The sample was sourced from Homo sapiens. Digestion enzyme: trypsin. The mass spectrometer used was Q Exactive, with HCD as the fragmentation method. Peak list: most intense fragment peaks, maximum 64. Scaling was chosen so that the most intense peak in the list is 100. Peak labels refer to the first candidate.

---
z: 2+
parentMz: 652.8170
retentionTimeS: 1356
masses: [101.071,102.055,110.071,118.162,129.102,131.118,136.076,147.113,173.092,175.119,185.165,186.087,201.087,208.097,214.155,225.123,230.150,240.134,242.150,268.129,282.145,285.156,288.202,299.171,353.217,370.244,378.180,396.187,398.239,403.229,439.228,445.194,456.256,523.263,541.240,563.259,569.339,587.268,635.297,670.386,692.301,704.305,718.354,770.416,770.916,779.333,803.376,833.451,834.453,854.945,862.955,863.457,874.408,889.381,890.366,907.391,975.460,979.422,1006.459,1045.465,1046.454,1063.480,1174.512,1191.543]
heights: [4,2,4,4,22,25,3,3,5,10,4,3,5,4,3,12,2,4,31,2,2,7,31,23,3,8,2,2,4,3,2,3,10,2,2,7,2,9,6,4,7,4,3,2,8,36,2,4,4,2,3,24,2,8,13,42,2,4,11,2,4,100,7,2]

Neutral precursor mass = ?
1303.619 Da; that is (m/z − 1.00728) times 2.

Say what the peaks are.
[(175.119, "y1 +R"), (288.202, "y2 +L"), (403.229, "y3 +D"), (563.259, "y4 +C[+57.0215]"), (692.301, "y5 +E"), (779.333, "y6 +S"), (907.391, "y7 +Q"), (1006.459, "y8 +V"), (1063.480, "y9 +G"), (1191.543, "y10 +Q"), (242.150, "b2 +LQ"), (299.171, "b3 +G"), (398.239, "b4 +V"), (889.381, "y7-H2O"), (890.366, "y7-NH3"), (445.194, "y7-H2O++"), (1045.465, "y9-H2O"), (1046.454, "y9-NH3"), (1174.512, "y10-NH3"), (587.268, "y10-H2O++"), (225.123, "b2-NH3"), (282.145, "b3-NH3"), (214.155, "a2"), (370.244, "a4"), (186.087, "int. QG"), (285.156, "int. QGV"), (101.071, "imm. Q"), (102.055, "imm. E")]

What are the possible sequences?
LQGVQSEC[+57.0215]DLR
P(correct): 99%